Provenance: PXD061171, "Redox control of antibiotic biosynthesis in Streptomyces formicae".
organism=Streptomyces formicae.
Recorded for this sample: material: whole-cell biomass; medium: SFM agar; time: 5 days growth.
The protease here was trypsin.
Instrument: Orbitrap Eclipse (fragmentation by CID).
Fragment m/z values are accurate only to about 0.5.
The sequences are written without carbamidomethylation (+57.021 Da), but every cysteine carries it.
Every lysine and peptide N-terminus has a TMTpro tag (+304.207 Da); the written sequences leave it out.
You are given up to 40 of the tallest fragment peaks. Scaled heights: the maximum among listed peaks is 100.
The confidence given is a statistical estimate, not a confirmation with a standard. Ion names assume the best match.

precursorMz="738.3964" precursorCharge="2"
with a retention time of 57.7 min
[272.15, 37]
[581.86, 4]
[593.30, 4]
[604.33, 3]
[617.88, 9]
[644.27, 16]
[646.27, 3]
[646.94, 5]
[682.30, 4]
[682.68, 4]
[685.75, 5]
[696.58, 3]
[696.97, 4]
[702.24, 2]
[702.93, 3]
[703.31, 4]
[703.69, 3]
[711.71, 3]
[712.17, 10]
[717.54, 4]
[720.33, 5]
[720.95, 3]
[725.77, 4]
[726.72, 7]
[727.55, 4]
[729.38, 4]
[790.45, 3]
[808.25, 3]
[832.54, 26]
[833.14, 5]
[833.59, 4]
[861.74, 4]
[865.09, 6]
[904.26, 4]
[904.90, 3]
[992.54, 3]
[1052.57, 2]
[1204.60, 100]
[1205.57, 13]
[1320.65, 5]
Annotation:
* 272.15 = y2 +PR
* 644.27 = y5 +CPD
* 604.33 = b3 +TVV
* 717.54 = b4 +L
* 832.54 = b5 +D
* 992.54 = b6 +C
* 1204.60 = b8 +PD
* 1052.57 = y9-H2O
* 729.38 = prec-H2O 2+
* 1205.57 = b8 M+1
Candidate peptides:
1. TVVLDCPDPR - firm, 99%
Theoretical neutral mass: 1474.7775 Da
Intensity explained: 62%
Bond coverage: 5 of 9
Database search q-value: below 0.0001
Organism: Streptomyces formicae
Order not shown by the fragments: T1-V3, P7-D8, P9-R10